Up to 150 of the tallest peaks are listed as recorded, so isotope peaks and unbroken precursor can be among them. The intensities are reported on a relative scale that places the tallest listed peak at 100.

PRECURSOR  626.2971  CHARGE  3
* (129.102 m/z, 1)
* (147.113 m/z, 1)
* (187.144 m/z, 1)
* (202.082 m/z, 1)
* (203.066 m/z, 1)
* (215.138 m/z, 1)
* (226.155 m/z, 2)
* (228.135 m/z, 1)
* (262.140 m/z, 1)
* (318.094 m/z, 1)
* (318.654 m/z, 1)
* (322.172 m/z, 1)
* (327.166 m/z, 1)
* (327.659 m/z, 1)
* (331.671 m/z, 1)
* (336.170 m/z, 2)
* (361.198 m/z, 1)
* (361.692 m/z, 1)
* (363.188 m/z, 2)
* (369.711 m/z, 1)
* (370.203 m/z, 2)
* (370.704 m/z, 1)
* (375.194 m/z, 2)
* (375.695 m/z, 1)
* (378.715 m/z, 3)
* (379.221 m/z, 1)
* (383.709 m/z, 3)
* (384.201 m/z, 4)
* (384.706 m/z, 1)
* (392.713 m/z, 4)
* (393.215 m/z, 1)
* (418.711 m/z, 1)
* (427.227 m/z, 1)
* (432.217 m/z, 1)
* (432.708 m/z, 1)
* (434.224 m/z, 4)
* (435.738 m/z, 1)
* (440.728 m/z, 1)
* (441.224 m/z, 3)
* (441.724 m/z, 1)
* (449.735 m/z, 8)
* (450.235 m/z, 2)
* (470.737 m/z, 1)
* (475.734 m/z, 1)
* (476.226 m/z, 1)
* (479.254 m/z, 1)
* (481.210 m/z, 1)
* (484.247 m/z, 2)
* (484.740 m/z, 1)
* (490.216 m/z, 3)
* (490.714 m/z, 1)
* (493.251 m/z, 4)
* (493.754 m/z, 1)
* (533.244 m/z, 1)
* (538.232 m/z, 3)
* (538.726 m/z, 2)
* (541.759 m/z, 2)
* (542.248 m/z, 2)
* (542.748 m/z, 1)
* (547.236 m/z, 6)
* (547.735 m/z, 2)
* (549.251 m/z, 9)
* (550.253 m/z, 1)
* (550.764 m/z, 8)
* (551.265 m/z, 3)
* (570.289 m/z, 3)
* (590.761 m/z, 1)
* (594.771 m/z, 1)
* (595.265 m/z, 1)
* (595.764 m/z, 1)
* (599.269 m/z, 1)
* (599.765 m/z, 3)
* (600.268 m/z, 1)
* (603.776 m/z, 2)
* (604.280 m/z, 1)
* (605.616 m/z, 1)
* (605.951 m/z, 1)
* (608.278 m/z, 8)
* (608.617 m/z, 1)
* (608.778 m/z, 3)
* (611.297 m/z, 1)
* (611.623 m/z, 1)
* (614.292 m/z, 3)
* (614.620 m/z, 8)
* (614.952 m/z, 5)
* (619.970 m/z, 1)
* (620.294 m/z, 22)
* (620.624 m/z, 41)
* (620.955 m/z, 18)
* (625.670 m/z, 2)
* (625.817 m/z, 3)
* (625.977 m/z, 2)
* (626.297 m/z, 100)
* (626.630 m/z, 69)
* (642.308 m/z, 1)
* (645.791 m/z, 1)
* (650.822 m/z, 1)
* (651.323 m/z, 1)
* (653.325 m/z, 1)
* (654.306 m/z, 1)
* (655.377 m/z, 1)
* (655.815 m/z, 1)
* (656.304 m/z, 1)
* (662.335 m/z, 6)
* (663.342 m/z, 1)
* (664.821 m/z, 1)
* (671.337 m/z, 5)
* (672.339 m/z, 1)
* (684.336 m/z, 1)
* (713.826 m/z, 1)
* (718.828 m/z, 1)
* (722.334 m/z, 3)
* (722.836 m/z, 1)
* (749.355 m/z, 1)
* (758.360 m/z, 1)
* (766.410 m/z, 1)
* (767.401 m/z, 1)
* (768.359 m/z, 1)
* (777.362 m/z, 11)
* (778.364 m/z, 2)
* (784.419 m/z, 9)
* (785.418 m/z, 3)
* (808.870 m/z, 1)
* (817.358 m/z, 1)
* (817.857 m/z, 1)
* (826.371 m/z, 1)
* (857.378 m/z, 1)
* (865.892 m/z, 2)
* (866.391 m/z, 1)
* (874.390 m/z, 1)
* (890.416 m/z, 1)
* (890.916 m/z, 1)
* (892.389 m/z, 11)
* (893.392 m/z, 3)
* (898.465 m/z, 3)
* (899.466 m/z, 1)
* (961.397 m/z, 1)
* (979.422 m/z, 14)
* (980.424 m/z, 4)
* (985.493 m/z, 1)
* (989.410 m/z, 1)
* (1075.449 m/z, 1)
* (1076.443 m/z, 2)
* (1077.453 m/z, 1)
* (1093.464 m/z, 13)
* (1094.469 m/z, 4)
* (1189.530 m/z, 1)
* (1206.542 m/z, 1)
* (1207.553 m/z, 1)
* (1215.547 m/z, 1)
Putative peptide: PKSQETLNSDDLDATDK
Probability correct: 99%
Formula: C76H125N21O34 | Calculated monoisotopic mass: 1875.8698 Da | Intensity explained: 90% | Bonds covered: 15 of 16
Assignments: 147.113 y1 +K | 262.140 y2 +D | 363.188 y3 +T | 434.224 y4 +A | 549.251 y5 +D | 662.335 y6 +L | 331.671 y6++ | 777.362 y7 +D | 892.389 y8 +D | 979.422 y9 +S | 490.216 y9++ | 1093.464 y10 +N | 547.236 y10++ | 1206.542 y11 +L | 603.776 y11++ | 654.306 y12++ +T | 718.828 y13++ +E | 826.371 y15++ +SQ | 890.416 y16++ +K | 226.155 b2 +PK | 570.289 b5 +SQE | 671.337 b6 +T | 336.170 b6++ | 784.419 b7 +L | 392.713 b7++ | 898.465 b8 +N | 449.735 b8++ | 985.493 b9 +S | 493.251 b9++ | 550.764 b10++ +D | 1215.547 b11 +D | 608.278 b11++ | 664.821 b12++ +L | 722.334 b13++ +D | 865.892 b16++ +ATD | 129.102 y1-H2O | 481.210 y9-H2O++ | 1075.449 y10-H2O | 1076.443 y10-NH3 | 538.232 y10-H2O++ | 538.726 y10-NH3++ | 1189.530 y11-NH3 | 594.771 y11-H2O++ | 595.265 y11-NH3++ | 645.791 y12-NH3++ | 817.358 y15-H2O++ | 817.857 y15-NH3++ | 653.325 b6-H2O | 327.166 b6-H2O++ | 327.659 b6-NH3++ | 766.410 b7-H2O | 767.401 b7-NH3 | 383.709 b7-H2O++ | 384.201 b7-NH3++ | 440.728 b8-H2O++ | 441.224 b8-NH3++ | 484.247 b9-H2O++ | 484.740 b9-NH3++ | 541.759 b10-H2O++ | 542.248 b10-NH3++ | 599.269 b11-H2O++ | 599.765 b11-NH3++ | 655.815 b12-H2O++ | 656.304 b12-NH3++ | 713.826 b13-NH3++ | 857.378 b16-NH3++ | 620.294 parent-H2O+++ | 620.624 parent-NH3+++ | 626.297 parent+++ | 187.144 int TL-CO | 202.082 int NS | 203.066 int SD | 215.138 int TL | 228.135 int LN | 318.094 int SDD | 384.706 b7-NH3++ isotope | 393.215 b7++ isotope | 441.724 b8-NH3++ isotope | 450.235 b8++ isotope | 490.714 y9++ isotope | 493.754 b9++ isotope | 542.748 b10-NH3++ isotope | 547.735 y10++ isotope | 550.253 y5 isotope | 551.265 b10++ isotope | 595.764 y11-NH3++ isotope | 600.268 b11-NH3++ isotope | 604.280 y11++ isotope | 608.778 b11++ isotope | 620.955 parent-NH3+++ isotope | 626.630 parent+++ isotope | 663.342 y6 isotope | 672.339 b6 isotope | 722.836 b13++ isotope | 778.364 y7 isotope | 785.418 b7 isotope | 866.391 b16++ isotope | 890.916 y16++ isotope | 893.392 y8 isotope | 899.466 b8 isotope | 980.424 y9 isotope | 1077.453 y10-NH3 isotope | 1094.469 y10 isotope | 1207.553 y11 isotope

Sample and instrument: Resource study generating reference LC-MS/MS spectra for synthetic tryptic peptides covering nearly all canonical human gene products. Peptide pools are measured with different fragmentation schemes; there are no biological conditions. Conditions of this sample: run type: standard. Fragmented using HCD. Source: synthetic peptides.